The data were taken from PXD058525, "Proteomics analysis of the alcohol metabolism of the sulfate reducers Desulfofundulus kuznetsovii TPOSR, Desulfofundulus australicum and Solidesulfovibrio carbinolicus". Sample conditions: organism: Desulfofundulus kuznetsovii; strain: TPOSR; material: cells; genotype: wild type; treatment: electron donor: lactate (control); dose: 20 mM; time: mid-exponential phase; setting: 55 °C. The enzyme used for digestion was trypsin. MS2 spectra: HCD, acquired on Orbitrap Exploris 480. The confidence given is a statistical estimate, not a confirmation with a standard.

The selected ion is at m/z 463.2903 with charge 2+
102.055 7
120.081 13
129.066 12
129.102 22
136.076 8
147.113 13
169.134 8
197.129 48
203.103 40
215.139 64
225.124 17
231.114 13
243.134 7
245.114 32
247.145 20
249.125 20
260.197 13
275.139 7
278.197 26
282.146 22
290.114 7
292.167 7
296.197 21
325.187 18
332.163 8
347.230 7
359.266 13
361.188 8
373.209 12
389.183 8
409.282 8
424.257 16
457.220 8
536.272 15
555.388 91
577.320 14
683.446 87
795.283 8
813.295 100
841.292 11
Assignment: EIGAPVVIK (confident, 99%)
Modifications: none
Chemical formula: C43H76N10O12
Calculated mass: 924.5644 Da
Precursor mass error: +1.8 ppm
Bond coverage: 5 of 8
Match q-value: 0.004
Precursor neutral mass: 924.566 Da
Fragment matches: [(147.113, "y1"), (260.197, "y2"), (359.266, "y3"), (555.388, "y5"), (278.197, "y5++"), (683.446, "y7"), (243.134, "b2"), (129.102, "y1-H2O"), (225.124, "b2-H2O"), (282.146, "b3-H2O"), (102.055, "a1"), (215.139, "a2"), (129.066, "internal GA"), (169.134, "internal PV-CO"), (197.129, "internal PV"), (296.197, "internal PVV"), (325.187, "internal GAPV"), (409.282, "internal PVVI")]